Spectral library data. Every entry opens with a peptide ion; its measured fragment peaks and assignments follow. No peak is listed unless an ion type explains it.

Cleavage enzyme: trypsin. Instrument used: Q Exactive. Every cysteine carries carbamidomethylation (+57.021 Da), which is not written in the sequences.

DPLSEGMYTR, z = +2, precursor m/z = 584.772
    (102.056) 0.06 [imm(E)]
    (112.088) 0.03 [imm(R-NH3)]
    (136.076) 0.52 [imm(Y)]
    (175.120) 0.36 [y1]
    (185.093) 0.44 [a2]
    (213.088) 0.36 [b2]
    (274.103) 0.09 [internal SEG]
    (276.166) 0.04 [y2]
    (298.178) 0.02 [a3]
    (308.161) 0.10 [b3-H2O]
    (326.173) 0.08 [b3]
    (395.195) 0.02 [b4-H2O]
    (405.148) 0.02 [internal SEGM]
    (422.206) 0.07 [y3-NH3]
    (439.230) 0.04 [y3]
    (570.272) 0.04 [y4]
    (610.263) 0.02 [y5-NH3]
    (627.294) 0.41 [y5]
    (738.319) 0.03 [y6-H2O]
    (756.335) 0.24 [y6]
    (825.356) 0.05 [y7-H2O]
    (826.349) 0.02 [y7-NH3]
    (843.369) 1.00 [y7]
    (956.448) 0.29 [y8]
Assignment confidence: 0.99

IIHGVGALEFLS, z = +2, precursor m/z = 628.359
    (106.051) 0.02 [y1]
    (110.072) 0.35 [imm(H)]
    (120.081) 1.00 [imm(F)]
    (129.103) 0.13 [internal GV-CO]
    (157.098) 0.05 [internal GV]
    (195.089) 0.06 [internal HG]
    (199.181) 0.12 [a2]
    (201.124) 0.06 [y2-H2O]
    (215.140) 0.05 [internal LE-CO]
    (219.135) 0.08 [y2]
    (223.157) 0.04 [internal IH-CO]
    (227.176) 0.02 [b2]
    (233.165) 0.11 [internal FL-CO]
    (243.134) 0.04 [internal LE]
    (251.151) 0.06 [internal IH]
    (261.161) 0.02 [internal FL]
    (294.155) 0.05 [internal HGV]
    (364.236) 0.11 [b3]
    (407.244) 0.01 [internal IHGV]
    (421.255) 0.07 [b4]
    (492.331) 0.02 [a5]
    (520.324) 0.11 [b5]
    (577.347) 0.07 [b6]
    (620.389) 0.04 [a7]
    (648.385) 0.31 [b7]
    (733.470) 0.02 [a8]
    (761.471) 0.18 [b8]
    (890.512) 0.38 [b9]
    (1009.590) 0.02 [a10]
    (1037.571) 0.04 [b10]
Assignment confidence: 0.99

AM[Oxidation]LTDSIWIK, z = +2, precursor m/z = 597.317
    (129.103) 0.50 [y1-H2O]
    (130.086) 0.63 [y1-NH3]
    (147.113) 1.00 [y1]
    (155.082) 0.36 [b2-CH4SO]
    (219.080) 0.97 [b2]
    (260.197) 0.39 [y2]
    (332.164) 0.07 [b3]
    (446.278) 0.49 [y3]
    (646.393) 0.21 [y5]
    (761.415) 0.24 [y6]
    (862.467) 0.61 [y7]
    (870.431) 0.08 [b8-CH4SO]
    (975.551) 0.69 [y8]
Assignment confidence: 0.99